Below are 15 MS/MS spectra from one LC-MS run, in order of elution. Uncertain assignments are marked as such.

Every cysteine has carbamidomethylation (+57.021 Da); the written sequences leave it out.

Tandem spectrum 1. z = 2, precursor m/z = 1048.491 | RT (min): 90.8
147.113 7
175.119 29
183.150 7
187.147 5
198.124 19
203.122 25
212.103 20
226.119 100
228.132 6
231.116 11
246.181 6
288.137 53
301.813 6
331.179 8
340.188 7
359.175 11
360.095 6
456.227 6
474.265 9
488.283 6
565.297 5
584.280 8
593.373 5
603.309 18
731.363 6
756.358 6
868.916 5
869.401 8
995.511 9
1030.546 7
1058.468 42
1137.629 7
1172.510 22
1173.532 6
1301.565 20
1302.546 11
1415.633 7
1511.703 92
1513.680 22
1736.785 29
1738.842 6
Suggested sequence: MVGAPQPIENPENDEGLER as its M+1 isotope (confidence 99%)
Bonds covered: 11 of 18; Precursor neutral mass: 2094.967 Da (M+1 peak)
Marked peaks: y1 = 175.12 | internal PQ-CO = 198.12 | a2 = 203.12 | internal NP = 212.10 | internal PQ = 226.12 | internal VGA = 228.13 | b2 = 231.12 | b3 = 288.14 | a4 = 331.18 | internal PIE = 340.19 | b4 = 359.18 | b5 = 456.23 | y4 = 474.27 | internal PQPIE = 565.30 | b6 = 584.28 | y5 = 603.31 | y13++ = 756.36 | y15++ = 868.92 | y9 = 1058.47 | y10 = 1172.51 | y11 = 1301.57 | y13 = 1511.70 | y15 = 1736.79

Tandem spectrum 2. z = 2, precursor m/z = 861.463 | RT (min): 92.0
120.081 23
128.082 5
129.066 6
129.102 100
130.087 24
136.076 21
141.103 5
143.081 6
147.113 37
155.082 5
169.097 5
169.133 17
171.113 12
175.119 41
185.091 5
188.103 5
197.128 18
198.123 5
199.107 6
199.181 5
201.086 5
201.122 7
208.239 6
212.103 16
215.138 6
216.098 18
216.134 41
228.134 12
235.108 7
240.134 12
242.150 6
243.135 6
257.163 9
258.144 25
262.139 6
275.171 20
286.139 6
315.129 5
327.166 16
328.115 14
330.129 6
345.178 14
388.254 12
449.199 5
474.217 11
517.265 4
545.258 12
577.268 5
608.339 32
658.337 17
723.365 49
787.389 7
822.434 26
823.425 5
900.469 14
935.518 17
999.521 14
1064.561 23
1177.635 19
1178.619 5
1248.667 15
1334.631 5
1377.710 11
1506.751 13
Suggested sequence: SKEEALELVN(+0.98)GYIQK (confidence 90%)
Bonds covered: 12 of 14; Precursor neutral mass: 1720.911 Da
Marked peaks: y1-H2O = 129.10 | y1-NH3 = 130.09 | imm Y = 136.08 | y1 = 147.11 | b2-H2O = 198.12 | b2-NH3 = 199.11 | internal EA = 201.09 | internal LE-CO = 215.14 | b2 = 216.13 | internal IQ = 242.15 | internal LE = 243.14 | y2-H2O = 257.16 | y2-NH3 = 258.14 | y2 = 275.17 | b3-H2O = 327.17 | internal EEA = 330.13 | b3 = 345.18 | y3 = 388.25 | internal N(+0.98)GYI = 449.20 | b4 = 474.22 | b5 = 545.26 | y5 = 608.34 | b6 = 658.34 | y6 = 723.37 | b7 = 787.39 | y7 = 822.43 | b8 = 900.47 | y8 = 935.52 | b9 = 999.52 | y9 = 1064.56 | y10 = 1177.64 | y11 = 1248.67 | b12 = 1334.63 | y12 = 1377.71 | y13 = 1506.75

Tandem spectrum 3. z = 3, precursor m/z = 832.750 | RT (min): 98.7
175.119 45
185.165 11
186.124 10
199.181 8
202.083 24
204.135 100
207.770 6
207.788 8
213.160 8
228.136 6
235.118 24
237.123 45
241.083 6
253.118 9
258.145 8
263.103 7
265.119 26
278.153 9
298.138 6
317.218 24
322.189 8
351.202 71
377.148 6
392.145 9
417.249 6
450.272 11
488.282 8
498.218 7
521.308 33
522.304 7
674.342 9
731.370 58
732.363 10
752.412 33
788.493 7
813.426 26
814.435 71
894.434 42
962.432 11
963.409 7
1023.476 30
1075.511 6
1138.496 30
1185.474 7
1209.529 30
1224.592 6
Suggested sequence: SNVKAVFGKIGGQ(+0.98)ADEYGADALER (confidence 50%); else SNVKAVFGKIGGQADEYGADALER as its M+1 isotope (confidence 30%); else SN(+0.98)VKAVFGKIGGQADEYGADALER (confidence 10%)
Deamidation and a 13C precursor both add about 1 Da.
Precursor neutral mass: 2495.228 Da
Marked peaks (best match): y1 = 175.12 | b2 = 202.08 | internal IGG = 228.14 | y3 = 417.25 | y4 = 488.28 | y6 = 674.34 | y7 = 731.37 | y8 = 894.43 | y9 = 1023.48 | y10 = 1138.50 | y11 = 1209.53

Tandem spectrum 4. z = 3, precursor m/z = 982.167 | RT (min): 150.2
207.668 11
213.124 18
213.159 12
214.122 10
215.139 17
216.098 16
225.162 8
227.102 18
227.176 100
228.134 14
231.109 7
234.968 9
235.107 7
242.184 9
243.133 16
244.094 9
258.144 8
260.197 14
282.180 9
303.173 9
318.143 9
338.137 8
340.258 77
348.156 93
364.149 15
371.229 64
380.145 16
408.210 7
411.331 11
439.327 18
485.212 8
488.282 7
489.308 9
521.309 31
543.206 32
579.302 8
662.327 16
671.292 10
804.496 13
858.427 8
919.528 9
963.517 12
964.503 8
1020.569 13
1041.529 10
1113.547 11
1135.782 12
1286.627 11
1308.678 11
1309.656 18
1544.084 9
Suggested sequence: KIEPELESDAPVTSHDSSTN(+0.98)GLINFIK as its M+2 isotope (confidence 90%)
Bonds covered: 10 of 26; Precursor neutral mass: 2943.479 Da (M+2 peak)
Marked peaks: b2-NH3 = 225.16 | b2 = 242.18 | y2 = 260.20 | b3 = 371.23 | y4 = 521.31 | internal PELESD = 671.29 | y7 = 804.50 | y16-H2O++ = 858.43 | y8 = 919.53 | y9 = 1020.57 | b9 = 1041.53 | y24++ = 1286.63 | b12 = 1308.68 | y12 = 1309.66

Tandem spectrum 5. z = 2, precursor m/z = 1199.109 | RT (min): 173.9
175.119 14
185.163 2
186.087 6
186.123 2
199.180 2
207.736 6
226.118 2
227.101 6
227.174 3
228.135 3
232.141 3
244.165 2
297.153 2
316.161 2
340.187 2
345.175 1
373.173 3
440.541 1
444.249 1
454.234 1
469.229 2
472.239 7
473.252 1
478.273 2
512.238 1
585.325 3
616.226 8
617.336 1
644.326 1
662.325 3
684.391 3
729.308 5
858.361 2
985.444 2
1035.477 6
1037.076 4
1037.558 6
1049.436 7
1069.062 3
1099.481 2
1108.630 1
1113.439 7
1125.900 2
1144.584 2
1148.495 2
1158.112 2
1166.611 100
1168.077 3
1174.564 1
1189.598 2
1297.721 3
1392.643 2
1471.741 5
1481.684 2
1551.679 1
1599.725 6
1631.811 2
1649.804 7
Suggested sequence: SGDLVIVLTGWRPGSGYTNTM(+15.99)R as its M+1 isotope (confidence 65%); else SGDLVIVLTGWRP(+15.99)GSGYTNTMR as its M+1 isotope (confidence 20%)
The fragments leave the site open.
Precursor neutral mass: 2396.203 Da (M+1 peak)
Marked peaks (best match): y1 = 175.12 | a4 = 345.18 | b4 = 373.17 | b5-H2O = 454.23 | b5 = 472.24 | b6 = 585.33 | b7 = 684.39 | y10-CH4SO = 1035.48 | y19++ = 1069.06 | y10 = 1099.48 | parent-H2O++ = 1189.60 | b12 = 1297.72 | y14 = 1599.73

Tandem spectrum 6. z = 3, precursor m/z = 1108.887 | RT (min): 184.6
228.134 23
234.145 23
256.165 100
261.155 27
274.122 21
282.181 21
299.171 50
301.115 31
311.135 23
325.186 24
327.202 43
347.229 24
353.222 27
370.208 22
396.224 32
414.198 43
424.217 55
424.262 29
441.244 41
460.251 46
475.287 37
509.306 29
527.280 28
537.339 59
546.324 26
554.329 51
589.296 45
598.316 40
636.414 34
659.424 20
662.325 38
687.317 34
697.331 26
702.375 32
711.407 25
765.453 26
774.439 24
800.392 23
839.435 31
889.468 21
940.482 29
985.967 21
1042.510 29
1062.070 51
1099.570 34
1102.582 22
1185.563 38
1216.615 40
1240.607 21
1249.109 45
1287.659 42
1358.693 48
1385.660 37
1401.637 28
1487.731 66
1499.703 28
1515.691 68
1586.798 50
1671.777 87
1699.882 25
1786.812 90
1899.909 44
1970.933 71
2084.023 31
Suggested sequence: AAIANLCIGDQIIAIDGVNTDNMTHLEAQNK as its M+1 isotope (confidence 99%)
Bonds covered: 19 of 30; Precursor neutral mass: 3323.639 Da (M+1 peak)
Marked peaks: internal NL = 228.13 | b3 = 256.17 | y2 = 261.16 | internal LC = 274.12 | internal IAN = 299.17 | internal GDQ = 301.12 | b4 = 327.20 | internal AIAN = 370.21 | internal IGDQ = 414.20 | b5-NH3 = 424.22 | b5 = 441.24 | y4 = 460.25 | b6 = 554.33 | y5 = 589.30 | b7-NH3 = 697.33 | y6 = 702.38 | y7 = 839.44 | y8 = 940.48 | y18++ = 985.97 | y19++ = 1042.51 | y10 = 1185.56 | y23-NH3++ = 1240.61 | y23++ = 1249.11 | y25++ = 1385.66 | y12 = 1401.64 | y13 = 1515.69 | y15 = 1671.78 | y16 = 1786.81 | y17 = 1899.91 | y18 = 1970.93 | y19 = 2084.02

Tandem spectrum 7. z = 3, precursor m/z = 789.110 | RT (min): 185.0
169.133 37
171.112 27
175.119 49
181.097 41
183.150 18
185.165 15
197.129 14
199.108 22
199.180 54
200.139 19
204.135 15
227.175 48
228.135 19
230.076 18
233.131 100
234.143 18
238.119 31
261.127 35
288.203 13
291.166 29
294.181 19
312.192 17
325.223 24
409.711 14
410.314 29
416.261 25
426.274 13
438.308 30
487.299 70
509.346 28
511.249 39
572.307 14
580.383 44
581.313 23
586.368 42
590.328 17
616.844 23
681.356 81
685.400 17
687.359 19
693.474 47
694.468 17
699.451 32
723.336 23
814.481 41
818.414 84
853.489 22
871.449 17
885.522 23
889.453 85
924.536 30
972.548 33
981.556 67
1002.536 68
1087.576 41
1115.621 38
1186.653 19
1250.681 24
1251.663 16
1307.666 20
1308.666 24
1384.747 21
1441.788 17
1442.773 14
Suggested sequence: (+26.02)-KGLIAAICAGPTALLAHGIGYGSK (confidence 85%)
Bonds covered: 17 of 23; Precursor neutral mass: 2364.308 Da
Marked peaks: internal GL = 171.11 | internal PT-H2O = 181.10 | internal PT = 199.11 | internal LI-CO = 199.18 | internal LI = 227.18 | internal GIG = 228.14 | y2 = 234.14 | y3 = 291.17 | b3 = 325.22 | y8++ = 409.71 | a4 = 410.31 | b4 = 438.31 | b5 = 509.35 | y5 = 511.25 | b6 = 580.38 | b12++ = 590.33 | b13-H2O++ = 616.84 | y7 = 681.36 | b7 = 693.47 | y8 = 818.41 | b8 = 853.49 | y9-H2O = 871.45 | y9 = 889.45 | b9 = 924.54 | b10 = 981.56 | y10 = 1002.54 | y11 = 1115.62 | y12 = 1186.65 | b13 = 1250.68 | y14 = 1384.75 | y15 = 1441.79

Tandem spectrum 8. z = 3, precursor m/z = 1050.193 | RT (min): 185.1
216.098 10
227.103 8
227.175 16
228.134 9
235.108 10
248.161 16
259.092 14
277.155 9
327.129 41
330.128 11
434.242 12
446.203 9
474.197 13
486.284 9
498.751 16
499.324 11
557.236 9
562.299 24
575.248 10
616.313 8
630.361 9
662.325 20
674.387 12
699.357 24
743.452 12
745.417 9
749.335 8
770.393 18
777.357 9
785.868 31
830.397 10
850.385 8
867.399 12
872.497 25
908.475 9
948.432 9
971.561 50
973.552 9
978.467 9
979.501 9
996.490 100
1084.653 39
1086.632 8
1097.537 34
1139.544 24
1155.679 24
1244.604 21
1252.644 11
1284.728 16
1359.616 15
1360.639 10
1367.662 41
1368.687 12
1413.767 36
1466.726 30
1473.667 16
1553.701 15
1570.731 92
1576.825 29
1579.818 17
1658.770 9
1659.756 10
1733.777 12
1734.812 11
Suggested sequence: KLTGVMLEVIAEEYPNDFTPEAHGAWTK as its M+2 isotope (confidence 99%)
Bonds covered: 19 of 27; Precursor neutral mass: 3147.557 Da (M+2 peak)
Marked peaks: internal PE = 227.10 | y2 = 248.16 | internal EE = 259.09 | internal PND = 327.13 | internal AEE = 330.13 | y3 = 434.24 | internal PNDF = 474.20 | b9++ = 486.28 | y9++ = 498.75 | b5 = 499.32 | y5 = 562.30 | internal PNDFT = 575.25 | b6 = 630.36 | y6 = 699.36 | b7 = 743.45 | y7 = 770.39 | y14-NH3++ = 777.36 | y14++ = 785.87 | y15++ = 867.40 | b8 = 872.50 | b9 = 971.56 | y9-H2O = 978.47 | y9 = 996.49 | b10 = 1084.65 | y10 = 1097.54 | b11 = 1155.68 | y11 = 1244.60 | b12 = 1284.73 | b13 = 1413.77 | y13 = 1473.67 | y14-NH3 = 1553.70 | y14 = 1570.73 | b14 = 1576.83 | y15 = 1733.78

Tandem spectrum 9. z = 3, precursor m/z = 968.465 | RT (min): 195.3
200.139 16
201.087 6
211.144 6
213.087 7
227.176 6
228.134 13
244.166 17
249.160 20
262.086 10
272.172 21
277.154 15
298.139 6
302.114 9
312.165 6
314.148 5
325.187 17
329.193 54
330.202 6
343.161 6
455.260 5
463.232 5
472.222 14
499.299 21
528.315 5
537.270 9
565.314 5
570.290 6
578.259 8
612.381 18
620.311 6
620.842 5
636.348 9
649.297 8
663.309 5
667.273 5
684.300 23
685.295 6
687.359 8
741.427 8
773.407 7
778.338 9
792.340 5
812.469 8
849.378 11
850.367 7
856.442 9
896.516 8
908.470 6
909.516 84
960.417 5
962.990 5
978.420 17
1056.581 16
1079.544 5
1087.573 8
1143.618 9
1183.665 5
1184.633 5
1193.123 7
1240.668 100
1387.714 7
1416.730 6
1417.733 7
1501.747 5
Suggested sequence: YLWDAEAEPDPLNM(+15.99)PSFPAELGLPGR as its M+2 isotope (confidence 98%)
Bonds covered: 19 of 25; Precursor neutral mass: 2902.373 Da (M+2 peak)
Marked peaks: internal LN-CO = 200.14 | internal AE = 201.09 | internal PL = 211.14 | internal PD = 213.09 | internal LN = 228.13 | a2 = 249.16 | internal NM(+15.99) = 262.09 | b2 = 277.15 | internal AEP = 298.14 | internal WD = 302.11 | y3-NH3 = 312.17 | internal PLN = 325.19 | y3 = 329.19 | y9++ = 455.26 | b3 = 463.23 | internal PLNM(+15.99) = 472.22 | y5 = 499.30 | internal PDPLN = 537.27 | b4 = 578.26 | y6 = 612.38 | y12++ = 620.84 | b5 = 649.30 | internal PDPLNM(+15.99) = 684.30 | y7 = 741.43 | b6 = 778.34 | y8 = 812.47 | b7 = 849.38 | y16++ = 856.44 | y9 = 909.52 | b8-H2O = 960.42 | b8 = 978.42 | y10 = 1056.58 | y11 = 1143.62 | y12 = 1240.67 | y13 = 1387.71 | y14 = 1501.75

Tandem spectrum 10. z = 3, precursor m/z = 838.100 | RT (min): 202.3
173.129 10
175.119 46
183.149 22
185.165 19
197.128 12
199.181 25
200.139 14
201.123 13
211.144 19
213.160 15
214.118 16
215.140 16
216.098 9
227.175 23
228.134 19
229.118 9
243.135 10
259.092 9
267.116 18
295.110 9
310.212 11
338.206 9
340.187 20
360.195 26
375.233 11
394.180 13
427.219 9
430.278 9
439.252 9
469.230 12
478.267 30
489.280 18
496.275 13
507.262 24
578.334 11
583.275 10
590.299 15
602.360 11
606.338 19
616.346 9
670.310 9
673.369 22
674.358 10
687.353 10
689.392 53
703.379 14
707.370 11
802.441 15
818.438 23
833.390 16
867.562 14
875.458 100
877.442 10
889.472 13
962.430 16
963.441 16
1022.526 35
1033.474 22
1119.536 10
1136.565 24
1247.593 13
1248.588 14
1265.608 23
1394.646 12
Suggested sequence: VLM(+15.99)FVTISPLEENFGESLNSLR as its M+1 isotope (confidence 99%)
Bonds covered: 16 of 21; Precursor neutral mass: 2511.278 Da (M+1 peak)
Marked peaks: internal VT-CO = 173.13 | y1 = 175.12 | internal PL-CO = 183.15 | a2 = 185.17 | internal TI-H2O = 197.13 | internal LN-CO = 200.14 | internal VT = 201.12 | internal PL = 211.14 | b2 = 213.16 | internal TI = 215.14 | internal LN = 228.13 | internal LE = 243.14 | internal EE = 259.09 | internal M(+15.99)F-CO = 267.12 | internal M(+15.99)F = 295.11 | internal PLE = 340.19 | b3 = 360.20 | y3 = 375.23 | internal M(+15.99)FV = 394.18 | internal SPLE = 427.22 | internal PLEE = 469.23 | y4 = 489.28 | b4 = 507.26 | a5 = 578.33 | internal PLEEN = 583.28 | y5 = 602.36 | b5 = 606.34 | y6 = 689.39 | b6 = 707.37 | b7-H2O = 802.44 | y7 = 818.44 | y8 = 875.46 | b8-H2O = 889.47 | y9 = 1022.53 | y10-NH3 = 1119.54 | y10 = 1136.57 | y11-H2O = 1247.59 | y11-NH3 = 1248.59 | y11 = 1265.61 | y12 = 1394.65

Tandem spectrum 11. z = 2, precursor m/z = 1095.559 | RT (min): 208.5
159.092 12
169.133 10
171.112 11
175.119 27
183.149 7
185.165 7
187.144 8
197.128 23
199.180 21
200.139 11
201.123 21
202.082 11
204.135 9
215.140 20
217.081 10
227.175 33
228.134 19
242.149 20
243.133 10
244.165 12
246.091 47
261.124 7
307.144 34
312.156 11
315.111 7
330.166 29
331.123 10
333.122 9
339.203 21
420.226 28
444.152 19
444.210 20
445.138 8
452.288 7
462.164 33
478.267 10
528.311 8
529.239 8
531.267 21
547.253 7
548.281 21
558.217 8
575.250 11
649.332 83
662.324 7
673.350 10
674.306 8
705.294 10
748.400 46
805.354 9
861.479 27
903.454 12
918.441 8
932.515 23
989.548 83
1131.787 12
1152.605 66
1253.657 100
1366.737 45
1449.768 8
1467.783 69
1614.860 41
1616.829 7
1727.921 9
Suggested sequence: MNSELFTLTYGALVTQLCK as its M+1 isotope (confidence 99%)
Bonds covered: 16 of 18; Precursor neutral mass: 2189.103 Da (M+1 peak)
Marked peaks: internal TL-CO = 187.14 | internal TL-H2O = 197.13 | internal VT = 201.12 | internal NS = 202.08 | internal TL = 215.14 | internal SE = 217.08 | internal QL = 242.15 | internal EL = 243.13 | b2 = 246.09 | y2 = 307.14 | internal SEL-H2O = 312.16 | b3-H2O = 315.11 | internal SEL = 330.17 | internal NSE = 331.12 | b3 = 333.12 | y3 = 420.23 | b4-H2O = 444.15 | internal NSEL = 444.21 | b4-NH3 = 445.14 | b4 = 462.16 | y4-NH3 = 531.27 | a5 = 547.25 | y4 = 548.28 | b5-NH3 = 558.22 | b5 = 575.25 | y5 = 649.33 | b6-NH3 = 705.29 | y6 = 748.40 | b7-H2O = 805.35 | y7 = 861.48 | b8-H2O = 918.44 | y8 = 932.52 | y9 = 989.55 | y10 = 1152.61 | y11 = 1253.66 | y12 = 1366.74 | y13-H2O = 1449.77 | y13 = 1467.78 | y14 = 1614.86 | y15 = 1727.92

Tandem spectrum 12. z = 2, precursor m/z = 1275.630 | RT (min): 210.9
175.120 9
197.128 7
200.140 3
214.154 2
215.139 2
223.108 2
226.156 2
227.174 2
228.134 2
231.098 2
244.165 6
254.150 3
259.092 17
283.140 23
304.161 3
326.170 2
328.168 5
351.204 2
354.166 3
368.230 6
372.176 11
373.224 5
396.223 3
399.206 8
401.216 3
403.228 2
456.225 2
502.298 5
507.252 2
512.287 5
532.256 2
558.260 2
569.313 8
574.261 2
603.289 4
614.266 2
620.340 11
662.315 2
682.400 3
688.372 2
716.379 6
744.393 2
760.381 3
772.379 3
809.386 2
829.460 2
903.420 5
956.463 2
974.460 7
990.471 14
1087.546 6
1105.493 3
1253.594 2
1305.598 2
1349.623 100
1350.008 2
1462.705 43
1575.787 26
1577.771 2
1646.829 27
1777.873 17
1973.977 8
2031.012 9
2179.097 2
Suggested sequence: EEIFGPVMAILPFDTEEEVVER as its M+1 isotope (confidence 99%)
Bonds covered: 16 of 21; Precursor neutral mass: 2549.245 Da (M+1 peak)
Marked peaks: y1 = 175.12 | internal PV = 197.13 | internal IL = 227.17 | a2 = 231.10 | internal GPV = 254.15 | b2 = 259.09 | y2 = 304.16 | internal PVM = 328.17 | b3-H2O = 354.17 | b3 = 372.18 | internal PVMA = 399.21 | internal FGPV = 401.22 | y3 = 403.23 | y4 = 502.30 | internal PVMAI = 512.29 | b5-H2O = 558.26 | a7 = 744.39 | y6 = 760.38 | b7 = 772.38 | b8 = 903.42 | b9-H2O = 956.46 | b9 = 974.46 | y8 = 990.47 | b10 = 1087.55 | y9 = 1105.49 | y11 = 1349.62 | y12 = 1462.71 | y13 = 1575.79 | y14 = 1646.83 | y15 = 1777.87 | y17 = 1973.98 | y18 = 2031.01

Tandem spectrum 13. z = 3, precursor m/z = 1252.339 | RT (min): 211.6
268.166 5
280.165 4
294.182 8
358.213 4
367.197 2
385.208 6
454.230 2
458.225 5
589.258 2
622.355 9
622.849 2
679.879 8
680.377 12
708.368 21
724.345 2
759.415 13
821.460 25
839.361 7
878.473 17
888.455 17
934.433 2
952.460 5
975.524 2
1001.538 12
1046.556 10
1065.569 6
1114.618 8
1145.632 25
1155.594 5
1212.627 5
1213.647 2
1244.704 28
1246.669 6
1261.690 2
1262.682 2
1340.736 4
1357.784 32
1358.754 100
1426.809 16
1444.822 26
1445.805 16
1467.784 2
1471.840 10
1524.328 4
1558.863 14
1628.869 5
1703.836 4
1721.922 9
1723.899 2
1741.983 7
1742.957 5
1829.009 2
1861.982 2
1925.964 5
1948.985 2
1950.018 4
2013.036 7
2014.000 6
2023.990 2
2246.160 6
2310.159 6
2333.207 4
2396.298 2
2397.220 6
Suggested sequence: AVSEALHLGPAVVISPSLSGM(+15.99)YSLPFLLEHSQLFK as its M+1 isotope (confidence 99%)
Bonds covered: 24 of 34; Precursor neutral mass: 3753.995 Da (M+1 peak)
Marked peaks: y4++ = 268.17 | y2 = 294.18 | internal LPF = 358.21 | internal ISPS = 385.21 | b5 = 458.23 | y5 = 622.36 | b13++ = 622.85 | y11++ = 679.88 | a7 = 680.38 | b7 = 708.37 | y6 = 759.42 | b8 = 821.46 | b9 = 878.47 | y7 = 888.46 | b10 = 975.52 | y8 = 1001.54 | b11 = 1046.56 | y9 = 1114.62 | b12 = 1145.63 | y20++ = 1155.59 | b13 = 1244.70 | y22-H2O++ = 1246.67 | y10 = 1261.69 | y11-H2O = 1340.74 | b14 = 1357.78 | y11 = 1358.75 | b15-H2O = 1426.81 | b15 = 1444.82 | y12 = 1471.84 | y13 = 1558.86 | y14 = 1721.92 | b18 = 1741.98 | b19 = 1829.01 | y16-CH4SO = 1861.98 | y16 = 1925.96 | y17 = 2013.04 | y20 = 2310.16 | y21-CH4SO = 2333.21 | y21 = 2397.22

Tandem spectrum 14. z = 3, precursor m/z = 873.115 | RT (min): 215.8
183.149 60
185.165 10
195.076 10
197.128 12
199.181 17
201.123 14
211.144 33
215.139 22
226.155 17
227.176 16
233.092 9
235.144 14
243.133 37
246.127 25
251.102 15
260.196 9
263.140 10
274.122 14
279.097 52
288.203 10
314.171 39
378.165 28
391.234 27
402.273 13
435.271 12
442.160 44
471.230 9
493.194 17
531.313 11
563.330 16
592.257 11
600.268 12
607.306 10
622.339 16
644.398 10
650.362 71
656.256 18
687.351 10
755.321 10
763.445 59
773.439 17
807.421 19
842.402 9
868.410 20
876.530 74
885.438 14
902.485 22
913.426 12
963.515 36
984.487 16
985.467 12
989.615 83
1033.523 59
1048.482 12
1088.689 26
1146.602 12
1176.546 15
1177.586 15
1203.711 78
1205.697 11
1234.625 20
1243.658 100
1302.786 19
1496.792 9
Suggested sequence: LEAIETNNYAGPVPIMEEIEAAIK as its M+2 isotope (confidence 99%)
Bonds covered: 15 of 23; Precursor neutral mass: 2616.323 Da (M+2 peak)
Marked peaks: a2 = 215.14 | b2 = 243.13 | y2 = 260.20 | b3 = 314.17 | y4 = 402.27 | internal PIME = 471.23 | y5 = 531.31 | internal PIMEE = 600.27 | y11++ = 622.34 | y6 = 644.40 | y7 = 773.44 | b8-NH3 = 868.41 | b8 = 885.44 | y8 = 902.49 | y9 = 1033.52 | b9 = 1048.48 | y10 = 1146.60 | b11 = 1176.55 | y11 = 1243.66 | y14 = 1496.79

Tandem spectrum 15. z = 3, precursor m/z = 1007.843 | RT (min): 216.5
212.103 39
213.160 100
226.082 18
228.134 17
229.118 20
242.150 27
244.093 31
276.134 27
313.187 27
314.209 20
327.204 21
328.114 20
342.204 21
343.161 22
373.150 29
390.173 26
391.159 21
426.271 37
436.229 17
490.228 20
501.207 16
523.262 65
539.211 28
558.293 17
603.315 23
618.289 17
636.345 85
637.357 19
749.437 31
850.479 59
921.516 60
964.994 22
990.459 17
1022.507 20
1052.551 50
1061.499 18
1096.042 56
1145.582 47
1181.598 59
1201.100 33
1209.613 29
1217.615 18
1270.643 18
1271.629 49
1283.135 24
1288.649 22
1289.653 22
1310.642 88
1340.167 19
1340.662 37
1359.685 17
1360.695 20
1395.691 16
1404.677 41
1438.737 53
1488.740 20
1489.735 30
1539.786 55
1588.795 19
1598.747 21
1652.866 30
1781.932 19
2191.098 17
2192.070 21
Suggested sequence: IVENFQVFDFELTKEEMATILSFNR as its M+1 isotope (confidence 99%)
Bonds covered: 21 of 24; Precursor neutral mass: 3020.507 Da (M+1 peak)
Marked peaks: b2 = 213.16 | internal EN-H2O = 226.08 | internal QV = 228.13 | internal VE = 229.12 | internal EN = 244.09 | internal FQ = 276.13 | a3 = 314.21 | b3 = 342.20 | internal VEN = 343.16 | internal ENF-H2O = 373.15 | internal ENF = 391.16 | y3 = 436.23 | internal VENF = 490.23 | y4 = 523.26 | internal FDFE = 539.21 | b5 = 603.32 | y5 = 636.35 | y6 = 749.44 | y7 = 850.48 | y8 = 921.52 | y16++ = 964.99 | y17++ = 1022.51 | y9 = 1052.55 | y18++ = 1096.04 | y19++ = 1145.58 | y10 = 1181.60 | y20-NH3++ = 1201.10 | y20++ = 1209.61 | y21++ = 1283.14 | y11 = 1310.64 | y22++ = 1340.17 | y22++ isotope = 1340.66 | y23-H2O++ = 1395.69 | y23++ = 1404.68 | y12 = 1438.74 | y13 = 1539.79 | y14 = 1652.87 | y15 = 1781.93 | y18 = 2191.10

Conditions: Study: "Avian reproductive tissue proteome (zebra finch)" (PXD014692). Sample organism: Taeniopygia guttata. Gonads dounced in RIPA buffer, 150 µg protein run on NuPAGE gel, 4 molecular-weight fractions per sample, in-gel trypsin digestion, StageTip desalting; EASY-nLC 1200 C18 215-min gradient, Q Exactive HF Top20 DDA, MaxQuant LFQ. Sample conditions: run type: fraction series; extract: RIPA buffer protein extract, SDS-PAGE in-gel tryptic digest. Enzyme used for proteolysis: trypsin. MS2 fragmentation method: HCD.